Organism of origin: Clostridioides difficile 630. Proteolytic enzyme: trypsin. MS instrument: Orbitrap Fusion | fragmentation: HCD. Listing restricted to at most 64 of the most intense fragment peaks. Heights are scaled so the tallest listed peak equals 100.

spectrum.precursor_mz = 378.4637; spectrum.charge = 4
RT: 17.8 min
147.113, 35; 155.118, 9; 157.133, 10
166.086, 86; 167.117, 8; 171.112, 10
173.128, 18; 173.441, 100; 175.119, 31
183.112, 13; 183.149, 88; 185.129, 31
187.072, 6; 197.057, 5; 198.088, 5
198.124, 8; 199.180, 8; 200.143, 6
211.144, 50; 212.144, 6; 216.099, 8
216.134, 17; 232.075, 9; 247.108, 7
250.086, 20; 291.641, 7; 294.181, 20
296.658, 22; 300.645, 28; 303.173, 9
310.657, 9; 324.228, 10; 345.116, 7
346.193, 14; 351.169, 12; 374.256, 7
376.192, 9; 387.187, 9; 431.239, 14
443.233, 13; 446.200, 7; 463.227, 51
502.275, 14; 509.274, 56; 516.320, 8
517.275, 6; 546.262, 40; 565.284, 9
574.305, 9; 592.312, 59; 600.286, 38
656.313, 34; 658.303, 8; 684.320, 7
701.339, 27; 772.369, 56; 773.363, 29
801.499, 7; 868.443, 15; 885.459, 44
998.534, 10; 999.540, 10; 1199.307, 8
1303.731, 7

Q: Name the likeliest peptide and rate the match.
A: ISSKPIIATHSNSR
Assignment confidence: almost certain, 99%

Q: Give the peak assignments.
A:
- 173.13: a2
- 175.12: y1
- 183.11: b2-18
- 291.64: y5-18^2+
- 300.65: y5^2+
- 324.23: int. PII
- 351.17: y6^2+
- 376.19: y3
- 443.23: y8^2+
- 446.20: y4-17
- 463.23: y4
- 600.29: y5
- 684.32: y6-17
- 701.34: y6
- 772.37: y7
- 868.44: y8-17
- 885.46: y8
- 998.53: y9
- 999.54: y9 13C

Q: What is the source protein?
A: Peptidase, M19 family (CD630_35700, Q181H2), residues 185 to 198.

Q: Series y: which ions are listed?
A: y1, y3, y4, y5, y6, y7, y8 and y9.